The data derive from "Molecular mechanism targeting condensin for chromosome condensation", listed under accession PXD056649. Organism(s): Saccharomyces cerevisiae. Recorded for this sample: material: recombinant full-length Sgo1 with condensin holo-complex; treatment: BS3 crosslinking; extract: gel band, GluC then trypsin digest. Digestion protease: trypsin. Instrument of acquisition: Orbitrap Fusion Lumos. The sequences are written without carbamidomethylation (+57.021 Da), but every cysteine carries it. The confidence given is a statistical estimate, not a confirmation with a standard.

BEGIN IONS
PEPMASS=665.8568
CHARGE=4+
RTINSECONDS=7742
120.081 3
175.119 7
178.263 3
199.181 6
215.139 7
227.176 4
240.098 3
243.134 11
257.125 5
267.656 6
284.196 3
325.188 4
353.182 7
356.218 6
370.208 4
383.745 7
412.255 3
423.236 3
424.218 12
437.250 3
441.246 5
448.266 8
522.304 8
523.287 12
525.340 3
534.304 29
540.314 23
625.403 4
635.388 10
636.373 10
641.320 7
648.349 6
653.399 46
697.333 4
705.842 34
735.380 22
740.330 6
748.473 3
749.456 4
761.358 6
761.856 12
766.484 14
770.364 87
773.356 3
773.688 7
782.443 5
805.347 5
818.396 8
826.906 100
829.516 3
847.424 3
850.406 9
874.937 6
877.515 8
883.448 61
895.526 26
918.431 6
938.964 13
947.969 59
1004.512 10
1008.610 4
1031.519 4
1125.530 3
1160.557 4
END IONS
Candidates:
* QQIAVLIELLEERFQDSNPYVR (confident, 99%)
Error: +0.4 ppm
Share of listed intensity explained: 91%
Backbone bonds with an ion: 18 of 21
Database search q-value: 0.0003
Taxon: Saccharomyces cerevisiae
Residues the ladder does not order: F14-Q15, Y20-V21
Fragment annotation: imm. F 120.081, y1 175.119, int LI-CO 199.181, int IE-CO 215.139, int LI 227.176, b2-NH3 240.098, int IE 243.134, b2 257.125, y4 2+ 267.656, int IAV 284.196, b3-NH3 353.182, int LIE 356.218, b3 370.208, int QIAV 412.255, b4-H2O 423.236, b4-NH3 424.218, y3 437.250, b4 441.246, b5-H2O 522.304, b5-NH3 523.287, y4 534.304, b5 540.314, a6 625.403, b6-H2O 635.388, b6-NH3 636.373, y10 2+ 641.320, y5 648.349, b6 653.399, y11-NH3 2+ 697.333, y11 2+ 705.842, y6 735.380, b7-H2O 748.473, b7-NH3 749.456, y12-H2O 2+ 761.358, y12-NH3 2+ 761.856, b7 766.484, y12 2+ 770.364, y13-NH3 2+ 818.396, y13 2+ 826.906, y7 850.406, y14-NH3 2+ 874.937, b8-H2O 877.515, y14 2+ 883.448, b8 895.526, y15-H2O 2+ 938.964, y15 2+ 947.969, y16 2+ 1004.512, b9 1008.610, y9 1125.530